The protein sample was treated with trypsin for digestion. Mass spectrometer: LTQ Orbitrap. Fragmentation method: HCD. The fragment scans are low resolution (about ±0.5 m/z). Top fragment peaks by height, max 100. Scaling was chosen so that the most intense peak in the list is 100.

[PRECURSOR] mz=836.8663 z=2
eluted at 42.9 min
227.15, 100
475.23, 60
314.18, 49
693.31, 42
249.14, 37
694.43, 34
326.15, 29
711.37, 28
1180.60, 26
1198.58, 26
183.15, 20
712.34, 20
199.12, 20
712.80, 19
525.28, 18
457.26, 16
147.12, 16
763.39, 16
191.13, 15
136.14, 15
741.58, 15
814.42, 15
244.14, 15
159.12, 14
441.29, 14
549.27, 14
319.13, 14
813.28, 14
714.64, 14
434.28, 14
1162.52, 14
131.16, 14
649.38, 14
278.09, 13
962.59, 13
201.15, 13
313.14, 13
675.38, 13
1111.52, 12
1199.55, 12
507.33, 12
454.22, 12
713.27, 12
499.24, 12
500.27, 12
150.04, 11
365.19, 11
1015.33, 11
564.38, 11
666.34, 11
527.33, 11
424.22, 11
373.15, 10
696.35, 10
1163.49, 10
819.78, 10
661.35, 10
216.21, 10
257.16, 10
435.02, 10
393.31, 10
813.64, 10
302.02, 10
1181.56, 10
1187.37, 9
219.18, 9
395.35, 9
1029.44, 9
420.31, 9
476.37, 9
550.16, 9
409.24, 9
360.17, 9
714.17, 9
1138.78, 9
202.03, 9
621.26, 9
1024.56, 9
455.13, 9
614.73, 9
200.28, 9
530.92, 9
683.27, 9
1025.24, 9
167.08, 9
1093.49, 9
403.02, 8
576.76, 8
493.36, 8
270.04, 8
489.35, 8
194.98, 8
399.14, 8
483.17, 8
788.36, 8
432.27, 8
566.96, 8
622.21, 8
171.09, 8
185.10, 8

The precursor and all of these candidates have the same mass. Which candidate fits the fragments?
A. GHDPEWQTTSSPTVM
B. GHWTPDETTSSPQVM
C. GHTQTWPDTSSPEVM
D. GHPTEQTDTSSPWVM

Select C (GHTQTWPDTSSPEVM). The counts of b and y ions that match are 6 for A, 7 for B, 13 for C and 7 for D.

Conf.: 99%
Peak annotations:
150.04	y(1)
159.12	Imm-W
167.08	a(2)
249.14	y(2)
278.09	b(3)-H2O
360.17	y(3)-H2O
424.22	b(4)
457.26	y(4)-H2O
475.23	y(4)
476.37	y(4) iso1
507.33	b(5)-H2O
525.28	b(5)
649.38	y(6)
693.31	b(6)-H2O
711.37	b(6)
962.59	y(9)
1024.56	b(9)
1093.49	b(10)-H2O
1111.52	b(10)
1198.58	b(11)
1199.55	b(11) iso1